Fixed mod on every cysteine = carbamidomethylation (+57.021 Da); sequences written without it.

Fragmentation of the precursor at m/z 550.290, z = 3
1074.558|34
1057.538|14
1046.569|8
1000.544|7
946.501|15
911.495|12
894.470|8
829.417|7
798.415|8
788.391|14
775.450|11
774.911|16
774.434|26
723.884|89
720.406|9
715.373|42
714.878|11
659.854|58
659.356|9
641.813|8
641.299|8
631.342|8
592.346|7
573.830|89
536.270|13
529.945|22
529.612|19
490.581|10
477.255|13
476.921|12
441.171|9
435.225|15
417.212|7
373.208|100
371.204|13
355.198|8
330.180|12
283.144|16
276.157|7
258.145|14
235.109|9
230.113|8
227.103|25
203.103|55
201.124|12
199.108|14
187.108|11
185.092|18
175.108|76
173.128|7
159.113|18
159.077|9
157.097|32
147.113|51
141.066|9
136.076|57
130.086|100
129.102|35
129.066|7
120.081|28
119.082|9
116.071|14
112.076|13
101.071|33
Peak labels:
mz,ion
147.113,y1 +K
276.157,y2 +E
373.208,y3 +P
187.108,y3^2
536.270,y4 +Y
573.830,y9^2
631.342,y10^2 +D
659.854,y11^2 +G
723.884,y12^2 +Q
203.103,b2 +TT
129.102,y1-H2O
130.086,y1-NH3
258.145,y2-H2O
355.198,y3-H2O
714.878,y12-H2O^2
715.373,y12-NH3^2
185.092,b2-H2O
175.108,a2
199.108,internal PE-CO
227.103,internal PE
230.113,internal TQ
101.071,Q immonium
136.076,Y immonium
Ranking:
1) TTQGDIRVELYPEK (prob. 0.99)
PTMs: none
Calculated mass: 1647.8468 Da
Intensity explained: 63%
Bonds covered: 8 of 13
Species: Burkholderia thailandensis
Precursor neutral mass: 1647.848 Da

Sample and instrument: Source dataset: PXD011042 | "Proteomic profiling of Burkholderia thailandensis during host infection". The study covers Homo sapiens and Burkholderia thailandensis. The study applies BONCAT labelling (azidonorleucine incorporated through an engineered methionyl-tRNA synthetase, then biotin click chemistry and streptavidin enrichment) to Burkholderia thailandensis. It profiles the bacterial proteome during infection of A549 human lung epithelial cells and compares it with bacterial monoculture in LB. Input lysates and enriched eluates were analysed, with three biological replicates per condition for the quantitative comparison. Click reaction with biotin-alkyne and streptavidin enrichment; short SDS-PAGE lane cut into 10 bands, in-gel trypsin digestion; nanoLC C18 coupled to Q Exactive, data-dependent top-15, label-free spectral counting. Conditions of this sample: extract: total lysate (input); fraction: gel band 10. Protease for the digest: trypsin. The peptides were measured on Q Exactive.